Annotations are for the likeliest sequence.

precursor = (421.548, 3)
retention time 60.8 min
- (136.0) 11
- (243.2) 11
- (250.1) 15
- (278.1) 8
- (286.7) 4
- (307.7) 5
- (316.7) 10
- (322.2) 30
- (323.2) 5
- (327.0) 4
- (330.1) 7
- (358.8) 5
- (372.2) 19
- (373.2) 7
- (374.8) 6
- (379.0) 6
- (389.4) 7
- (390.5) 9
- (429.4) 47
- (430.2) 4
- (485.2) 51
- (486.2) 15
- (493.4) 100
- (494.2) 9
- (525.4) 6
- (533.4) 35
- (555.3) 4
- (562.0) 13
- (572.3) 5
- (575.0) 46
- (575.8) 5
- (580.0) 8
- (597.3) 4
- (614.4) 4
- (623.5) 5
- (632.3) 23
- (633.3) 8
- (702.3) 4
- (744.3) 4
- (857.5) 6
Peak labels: 322.2 -> y2 +FR; 485.2 -> y3 +Y; 632.3 -> y4 +F; 857.5 -> y6 +PQ; 429.4 -> y6++; 493.4 -> y7++ +K; 575.0 -> y8++ +Y; 278.1 -> b2 +NY; 250.1 -> a2; 243.2 -> y3++ or b4-H2O++; 136.0 -> imm. Y; 486.2 -> y3 isotope; 633.3 -> y4 isotope
Possible sequences:
1. NYKPQFYFR	very high
Mods: none | Backbone bonds with an ion: 6 of 8 | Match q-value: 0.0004 | Neutral mass: 1261.622 Da | Order not fixed by the main ion series: P4-Q5, F8-R9

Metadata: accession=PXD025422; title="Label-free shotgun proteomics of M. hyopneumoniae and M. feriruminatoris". Organisms in this study: Mesomycoplasma hyopneumoniae 232 and Mycoplasma feriruminatoris. Recorded for this sample: strain: 232; material: cells; medium: Hayflick medium without glucose with 0.5% sodium pyruvate; time: 48 h growth. For digestion, trypsin was used. For these measurements the instrument was LTQ Orbitrap Velos and fragmentation was done by CID. Fragment masses are of low resolution, good to about 0.5 m/z.